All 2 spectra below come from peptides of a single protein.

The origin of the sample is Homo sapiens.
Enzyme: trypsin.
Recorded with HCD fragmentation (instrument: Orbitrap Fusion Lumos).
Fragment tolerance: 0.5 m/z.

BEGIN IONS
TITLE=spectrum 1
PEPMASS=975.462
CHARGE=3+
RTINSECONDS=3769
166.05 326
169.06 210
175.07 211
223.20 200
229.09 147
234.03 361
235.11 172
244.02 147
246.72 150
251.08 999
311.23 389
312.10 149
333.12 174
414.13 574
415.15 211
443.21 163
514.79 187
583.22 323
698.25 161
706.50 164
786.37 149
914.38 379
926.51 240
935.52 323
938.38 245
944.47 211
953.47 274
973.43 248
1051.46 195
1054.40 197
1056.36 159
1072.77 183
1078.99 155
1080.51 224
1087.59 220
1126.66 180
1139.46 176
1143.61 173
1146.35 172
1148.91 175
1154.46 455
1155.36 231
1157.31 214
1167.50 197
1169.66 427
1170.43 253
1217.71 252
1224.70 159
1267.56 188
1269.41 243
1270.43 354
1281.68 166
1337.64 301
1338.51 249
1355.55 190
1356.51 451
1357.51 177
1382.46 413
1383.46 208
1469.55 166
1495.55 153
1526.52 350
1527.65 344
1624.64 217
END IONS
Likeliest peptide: IHYTNTSGVLTLEILDCHTDDSGTYR (prob. 99%)
Interpreted peaks: 175.07 (y1) | 583.22 (y5) | 698.25 (y6) | 914.38 (y8) | 1051.46 (y9) | 1154.46 (y10) | 1269.41 (y11) | 1382.46 (y12) | 1495.55 (y13) | 1624.64 (y14) | 1054.40 (y19^2) | 1148.91 (y21^2) | 1337.64 (y24^2) | 251.08 (b2) | 414.13 (b3) | 973.43 (b9) | 1056.36 (b19^2) | 1139.46 (y21-18^2) | 706.50 (b13-18^2) | 415.15 (b3 isotope) | 1155.36 (y10 isotope) | 1383.46 (y12 isotope)

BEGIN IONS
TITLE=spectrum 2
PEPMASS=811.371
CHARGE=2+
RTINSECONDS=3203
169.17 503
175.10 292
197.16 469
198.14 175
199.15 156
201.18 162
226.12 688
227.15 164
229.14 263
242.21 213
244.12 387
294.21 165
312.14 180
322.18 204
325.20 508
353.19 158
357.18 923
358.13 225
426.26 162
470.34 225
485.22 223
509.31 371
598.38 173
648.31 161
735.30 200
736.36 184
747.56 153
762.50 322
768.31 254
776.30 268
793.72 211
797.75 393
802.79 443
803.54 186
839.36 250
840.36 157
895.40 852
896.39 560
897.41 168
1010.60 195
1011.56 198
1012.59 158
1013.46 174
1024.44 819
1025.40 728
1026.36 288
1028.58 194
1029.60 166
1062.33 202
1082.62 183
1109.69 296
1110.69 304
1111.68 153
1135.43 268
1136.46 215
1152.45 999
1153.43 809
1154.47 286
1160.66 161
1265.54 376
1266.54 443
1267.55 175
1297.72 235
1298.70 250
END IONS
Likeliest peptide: IDQLQEGCSYYFR (prob. 99%)
Interpreted peaks: 175.10 (y1) | 322.18 (y2) | 485.22 (y3) | 648.31 (y4) | 735.30 (y5) | 895.40 (y7) | 1024.44 (y8) | 1152.45 (y9) | 1265.54 (y10) | 229.14 (b2) | 357.18 (b3) | 470.34 (b4) | 598.38 (b5) | 1135.43 (y9-17) | 201.18 (a2) | 802.79 (precursor-18^2) | 358.13 (b3 isotope) | 896.39 (y7 isotope) | 1136.46 (y9-17 isotope) | 1153.43 (y9 isotope)

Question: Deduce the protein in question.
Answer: Titin (TTN, Q8WZ42).